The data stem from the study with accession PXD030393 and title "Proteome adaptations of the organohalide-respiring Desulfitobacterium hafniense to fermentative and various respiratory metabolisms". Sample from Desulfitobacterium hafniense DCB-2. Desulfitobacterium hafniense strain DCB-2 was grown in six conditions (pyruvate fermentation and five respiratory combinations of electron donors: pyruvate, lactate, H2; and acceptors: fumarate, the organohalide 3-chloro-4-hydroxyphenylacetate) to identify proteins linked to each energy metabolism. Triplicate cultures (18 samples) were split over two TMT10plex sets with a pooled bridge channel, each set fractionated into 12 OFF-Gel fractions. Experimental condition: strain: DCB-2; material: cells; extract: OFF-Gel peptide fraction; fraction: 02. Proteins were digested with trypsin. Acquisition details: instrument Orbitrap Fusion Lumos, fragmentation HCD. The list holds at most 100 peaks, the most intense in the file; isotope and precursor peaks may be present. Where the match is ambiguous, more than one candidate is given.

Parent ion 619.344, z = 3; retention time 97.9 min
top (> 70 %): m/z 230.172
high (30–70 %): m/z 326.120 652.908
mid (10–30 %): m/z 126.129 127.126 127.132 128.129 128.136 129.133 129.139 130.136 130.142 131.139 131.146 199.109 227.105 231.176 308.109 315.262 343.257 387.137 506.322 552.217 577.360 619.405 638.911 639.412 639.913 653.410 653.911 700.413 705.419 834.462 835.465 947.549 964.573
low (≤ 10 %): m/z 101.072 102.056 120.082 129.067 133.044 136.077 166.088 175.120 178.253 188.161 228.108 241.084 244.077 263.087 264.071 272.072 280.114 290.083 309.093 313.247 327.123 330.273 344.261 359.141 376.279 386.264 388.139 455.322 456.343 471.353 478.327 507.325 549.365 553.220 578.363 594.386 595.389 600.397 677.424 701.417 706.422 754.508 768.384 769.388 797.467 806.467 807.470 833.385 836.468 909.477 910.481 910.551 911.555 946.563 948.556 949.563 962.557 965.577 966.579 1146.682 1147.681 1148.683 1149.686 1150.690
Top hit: (tmt)-LYAQELK(tmt)PEC(cam)F, high
Modifications: a TMT 6/10/11-plex tag on the N-terminus, a TMT 6/10/11-plex tag on K7 and carbamidomethylation on C10 | Calculated monoisotopic mass: 1854.9956 Da | Share of listed intensity explained: 69% | Cleavages seen: 9 of 10 | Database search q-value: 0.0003 | Protein: Flavin reductase like domain-containing protein (Dhaf_2545, B8FV63) | Species: Desulfitobacterium hafniense | Precursor neutral mass: 1855.010 Da | Peptide ends: one end was not made by the enzyme | Order taken from the database: P8-E9
Annotation: 166.088 [y1+ +F]; 326.120 [y2+ +C(cam)]; 552.217 [y4+ +PE]; 909.477 [y5+ +K(tmt)]; 343.257 [b1+ +(tmt)-L]; 506.322 [b2+ +Y]; 577.360 [b3+ +A]; 705.419 [b4+ +Q]; 834.462 [b5+ +E]; 947.549 [b6+ +L]; 652.908 [b7++ +K(tmt)]; 308.109 [y2-H2O+]; 315.262 [a1+]; 478.327 [a2+]; 549.365 [a3+]; 677.424 [a4+]; 806.467 [a5+]; 387.137 [internal PEC(cam)]; 600.397 [internal ELK(tmt)]; 101.072 [imm Q]; 102.056 [imm E]; 120.082 [imm F]; 133.044 [imm C(cam)]; 136.077 [imm Y]; 230.172 [tag ion]; 126.129 [reporter]; 127.126 [reporter]; 127.132 [reporter]; 128.129 [reporter]; 128.136 [reporter]; 129.133 [reporter]; 129.139 [reporter]; 130.136 [reporter]; 130.142 [reporter]; 131.139 [reporter]; 131.146 [reporter]; 231.176 [tag ion M+1]; 327.123 [y2+ M+1]; 344.261 [b1+ M+1]; 388.139 [internal PEC(cam) M+1]; 507.325 [b2+ M+1]; 553.220 [y4+ M+1]; 578.363 [b3+ M+1]; 653.410 [b7++ M+1]; 653.911 [b7++ M+2]; 706.422 [b4+ M+1]; 807.470 [a5+ M+1]; 835.465 [b5+ M+1]; 836.468 [b5+ M+2]; 910.481 [y5+ M+1]; 948.556 [b6+ M+1]; 949.563 [b6+ M+2]